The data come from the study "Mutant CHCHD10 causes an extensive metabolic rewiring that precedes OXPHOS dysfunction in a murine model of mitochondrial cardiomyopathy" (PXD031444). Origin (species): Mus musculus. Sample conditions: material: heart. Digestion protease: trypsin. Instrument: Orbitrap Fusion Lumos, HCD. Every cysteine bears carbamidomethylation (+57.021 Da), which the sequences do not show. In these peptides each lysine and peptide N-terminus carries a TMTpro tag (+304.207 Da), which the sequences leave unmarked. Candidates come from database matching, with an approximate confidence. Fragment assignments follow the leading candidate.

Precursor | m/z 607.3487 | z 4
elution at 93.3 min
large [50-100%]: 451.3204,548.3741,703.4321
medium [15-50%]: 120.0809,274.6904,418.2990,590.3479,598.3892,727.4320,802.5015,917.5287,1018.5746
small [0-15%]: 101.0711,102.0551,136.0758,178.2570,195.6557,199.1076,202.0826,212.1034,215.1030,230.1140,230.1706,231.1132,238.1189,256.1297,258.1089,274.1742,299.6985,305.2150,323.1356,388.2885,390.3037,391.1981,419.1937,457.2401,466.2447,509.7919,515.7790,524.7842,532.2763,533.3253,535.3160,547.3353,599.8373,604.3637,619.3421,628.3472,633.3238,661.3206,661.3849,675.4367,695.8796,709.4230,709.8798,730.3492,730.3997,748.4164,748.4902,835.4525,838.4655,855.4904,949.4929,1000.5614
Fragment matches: y1 at 451.3204, y2 at 548.3741, y2++ at 274.6904, y4 at 748.4902, b1 at 418.2990, b2 at 533.3253, b3 at 590.3479, b4 at 703.4321, b5 at 802.5015, b6 at 917.5287, b7 at 1018.5746, b7-H2O at 1000.5614, a1 at 390.3037, a4 at 675.4367, int(TP) at 199.1076, int(VD) at 215.1030, int(PTG-H2O) at 238.1189, int(PTG) at 256.1297, int(PTGY) at 419.1937, int(PTGYI) at 532.2763, int(PTGYIE) at 661.3206, imm. E at 102.0551, imm. Y at 136.0758, cleaved tag at 305.2150
Match: LDGLVDTPTGYIESLPK
Probability correct: 99%
Other contenders: -
Bonds covered: 10 of 16; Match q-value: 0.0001; Order not fixed by the main ion series: P8-E13, S14-L15
Another precursor seems to contribute: IEGGSSNVFSM[Oxidation]FEQTQIQEFK (5+), giving y2 at 598.3892, b3 at 604.3637, b4 at 661.3849, y3 at 727.4320, b5 at 748.4164, b6 at 835.4525, y4 at 855.4904, b7 at 949.4929